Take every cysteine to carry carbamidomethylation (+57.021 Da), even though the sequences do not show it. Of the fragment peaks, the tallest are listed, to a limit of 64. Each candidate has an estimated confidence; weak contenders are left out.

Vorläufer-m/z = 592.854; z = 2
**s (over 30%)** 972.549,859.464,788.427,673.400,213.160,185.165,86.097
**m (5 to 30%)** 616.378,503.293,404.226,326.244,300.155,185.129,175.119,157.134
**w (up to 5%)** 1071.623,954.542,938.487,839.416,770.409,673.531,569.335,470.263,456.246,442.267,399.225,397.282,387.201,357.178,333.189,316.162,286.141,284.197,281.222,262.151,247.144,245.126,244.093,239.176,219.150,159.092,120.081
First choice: LVLADGLVAASR
Probability correct: 0.99
Other candidates: none in contention
Modified residues: none
Formula: C52H93N15O16
Bond coverage: 11 of 11
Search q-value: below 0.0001
Peak annotations:
86.10	L/I immonium
157.13	int(LA-CO)
175.12	y1
185.13	int(LA)
185.17	a2
213.16	b2
244.09	int(ADG)
245.13	y2-NH3
262.15	y2
284.20	int(VLA)
286.14	int(DGL)
300.16	int(LAD)
316.16	y3-NH3
326.24	b3
333.19	y3
357.18	int(LADG)
387.20	y4-NH3
397.28	b4
399.23	int(VLAD)
404.23	y4
503.29	y5
569.34	b6
616.38	y6
673.40	y7
770.41	y8-H2O
788.43	y8
859.46	y9
954.54	y10-H2O
972.55	y10
1071.62	y11

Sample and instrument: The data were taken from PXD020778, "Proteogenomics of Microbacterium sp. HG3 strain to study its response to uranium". The biological material was derived from Microbacterium sp. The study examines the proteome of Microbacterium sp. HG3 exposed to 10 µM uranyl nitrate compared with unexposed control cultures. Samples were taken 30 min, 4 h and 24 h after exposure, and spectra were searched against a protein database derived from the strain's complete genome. Sample details: strain: HG3. Digested with trypsin. Spectrometer: Q Exactive HF.